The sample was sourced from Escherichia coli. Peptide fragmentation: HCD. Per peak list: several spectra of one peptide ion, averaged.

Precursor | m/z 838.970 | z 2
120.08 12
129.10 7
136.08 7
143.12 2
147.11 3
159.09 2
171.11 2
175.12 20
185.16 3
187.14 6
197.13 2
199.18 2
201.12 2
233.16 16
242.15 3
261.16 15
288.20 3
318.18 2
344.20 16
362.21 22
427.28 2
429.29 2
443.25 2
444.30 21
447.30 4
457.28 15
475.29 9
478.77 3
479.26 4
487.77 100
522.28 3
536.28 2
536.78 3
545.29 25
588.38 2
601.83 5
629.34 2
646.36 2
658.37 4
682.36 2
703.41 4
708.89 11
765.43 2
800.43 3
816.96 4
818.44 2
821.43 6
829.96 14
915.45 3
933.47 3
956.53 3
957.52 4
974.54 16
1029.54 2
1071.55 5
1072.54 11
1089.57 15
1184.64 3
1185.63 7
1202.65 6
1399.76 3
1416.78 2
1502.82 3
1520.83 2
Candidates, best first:
#1 FITIIN[Deamidated]NTLSDIRR (confidence 99%)
Mods: deamidation on N6 | Elemental formula: C74H125N21O23 | Matched intensity: 84% | Backbone bonds with an ion: 9 of 13 | Protein: Dihydrolipoyllysine-residue acetyltransferase component of pyruvate dehydrogenase complex (aceF, P06959) | Protein's organism: Escherichia coli | Residues the ladder does not order: N7-L9, S10-D11, I12-R13
Matched peaks: 175.12 y1; 444.30 y3; 646.36 y5; 974.54 y8; 487.77 y8++; 1089.57 y9; 545.29 y9++; 1202.65 y10; 601.83 y10++; 658.37 y11++; 1416.78 y12; 708.89 y12++; 765.43 y13++; 261.16 b2; 362.21 b3; 475.29 b4; 588.38 b5; 703.41 b6; 1502.82 b13; 427.28 y3-NH3; 629.34 y5-NH3; 956.53 y8-H2O; 957.52 y8-NH3; 478.77 y8-H2O++; 479.26 y8-NH3++; 1071.55 y9-H2O; 1072.54 y9-NH3; 536.28 y9-H2O++; 536.78 y9-NH3++; 1184.64 y10-H2O; 1185.63 y10-NH3; 1399.76 y12-NH3; 344.20 b3-H2O; 457.28 b4-H2O; 233.16 a2; 447.30 a4; 829.96 precursor-H2O++; 201.12 LS internal; 443.25 TIIN[Deamidated] internal; 120.08 imm. F